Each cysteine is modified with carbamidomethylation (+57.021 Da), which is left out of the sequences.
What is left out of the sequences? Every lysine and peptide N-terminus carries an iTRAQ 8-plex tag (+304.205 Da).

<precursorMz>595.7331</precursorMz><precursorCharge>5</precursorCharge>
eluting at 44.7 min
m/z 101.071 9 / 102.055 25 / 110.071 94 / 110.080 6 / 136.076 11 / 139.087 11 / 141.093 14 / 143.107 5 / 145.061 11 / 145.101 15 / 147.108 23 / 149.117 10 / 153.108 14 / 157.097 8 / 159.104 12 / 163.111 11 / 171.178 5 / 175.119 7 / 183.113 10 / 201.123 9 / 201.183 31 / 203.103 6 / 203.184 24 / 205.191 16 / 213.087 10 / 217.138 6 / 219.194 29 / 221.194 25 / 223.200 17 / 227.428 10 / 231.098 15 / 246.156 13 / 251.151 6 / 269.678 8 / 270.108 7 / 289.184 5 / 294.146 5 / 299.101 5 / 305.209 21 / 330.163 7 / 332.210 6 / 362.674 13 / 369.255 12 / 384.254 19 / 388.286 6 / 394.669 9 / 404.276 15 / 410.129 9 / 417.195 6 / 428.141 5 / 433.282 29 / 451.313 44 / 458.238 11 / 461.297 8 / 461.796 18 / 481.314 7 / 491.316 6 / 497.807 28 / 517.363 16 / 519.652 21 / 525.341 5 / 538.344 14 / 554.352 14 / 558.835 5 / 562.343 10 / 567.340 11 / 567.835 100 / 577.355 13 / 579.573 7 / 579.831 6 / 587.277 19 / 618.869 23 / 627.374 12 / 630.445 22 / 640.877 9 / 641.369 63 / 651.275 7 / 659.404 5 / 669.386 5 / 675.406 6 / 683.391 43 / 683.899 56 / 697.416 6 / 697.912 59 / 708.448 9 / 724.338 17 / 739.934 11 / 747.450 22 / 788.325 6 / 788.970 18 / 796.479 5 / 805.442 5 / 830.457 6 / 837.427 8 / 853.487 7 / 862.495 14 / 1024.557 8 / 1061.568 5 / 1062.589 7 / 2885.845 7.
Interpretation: QKGPDFLVTEVENGGSLGSK
Probability: 0.99
Close rivals: none close
Modified residues: only the fixed ones
Calculated mass: 2973.6539 Da
Mass error: -8.3 ppm
Matched intensity: 33%
Taxon: Capra hircus
Residues the ladder does not order: Q1-K2, P4-D5, T9-E10, V11-S16, L17-G18
Assignments:
451.313  y1+
538.344  y2+
269.678  y2++
708.448  y4+
433.282  b2++
461.796  b3++
567.835  b5++
641.369  b6++
697.912  b7++
747.450  b8++
862.495  b10++
577.355  y3-H2O+
289.184  y3-H2O++
558.835  b5-H2O++
788.970  b9-H2O++
853.487  b10-H2O++
1024.557  b13-H2O++
270.108  int(GPD)
330.163  int(VTE)
101.071  immonium Q
102.055  immonium E
305.209  intact tag

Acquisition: This sample is of Capra hircus origin. Sample conditions: strain: Anhui white goat; material: ovary; itraq mix: prepubertal and pubertal ovaries. Peptides were produced with trypsin as the protease. Instrument used: Q Exactive HF.